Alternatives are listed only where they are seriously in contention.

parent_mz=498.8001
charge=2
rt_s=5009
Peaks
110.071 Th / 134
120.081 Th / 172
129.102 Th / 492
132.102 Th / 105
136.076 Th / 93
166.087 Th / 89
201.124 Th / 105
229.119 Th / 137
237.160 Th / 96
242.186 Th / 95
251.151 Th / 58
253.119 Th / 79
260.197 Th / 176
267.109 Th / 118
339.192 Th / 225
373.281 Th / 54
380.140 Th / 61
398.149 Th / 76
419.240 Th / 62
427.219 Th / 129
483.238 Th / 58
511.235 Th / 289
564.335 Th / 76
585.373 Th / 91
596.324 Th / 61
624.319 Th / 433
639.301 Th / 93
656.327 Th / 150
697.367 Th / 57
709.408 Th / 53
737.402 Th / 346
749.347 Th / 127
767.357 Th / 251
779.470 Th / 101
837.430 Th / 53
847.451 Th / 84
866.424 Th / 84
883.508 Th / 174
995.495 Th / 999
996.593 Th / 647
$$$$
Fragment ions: immonium H (110.071), y1 (132.102), y2-H2O (242.186), y2 (260.197), b2 (267.109), y3 (373.281), b3-H2O (380.140), b3 (398.149), a4 (483.238), b4 (511.235), a5 (596.324), b5 (624.319), a6 (709.408), b6 (737.402), precursor (996.593)
Top candidate: HEMIILKL, probability 99%
Mods: none
Molecular formula: C46H81N11O11S
Precursor mass error: +1.9 ppm
Intensity explained: 40%
Backbone bonds with an ion: 6 of 7
Protein: E3 ubiquitin-protein ligase RNF213 (RNF213, Q63HN8)
Residues: 5134-5141
Species: Homo sapiens
Observed mass: 995.586 Da

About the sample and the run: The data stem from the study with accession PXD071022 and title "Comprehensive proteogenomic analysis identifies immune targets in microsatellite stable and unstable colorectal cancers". Organism(s): Homo sapiens. Recorded for this sample: material: primary tumor tissue (large intestine); clinical group: colorectal adenocarcinoma; extract: HLA class I peptides (W6/32 immunoprecipitation). Digestion: none; peptides measured without protease treatment. These spectra were measured on Orbitrap Ascend.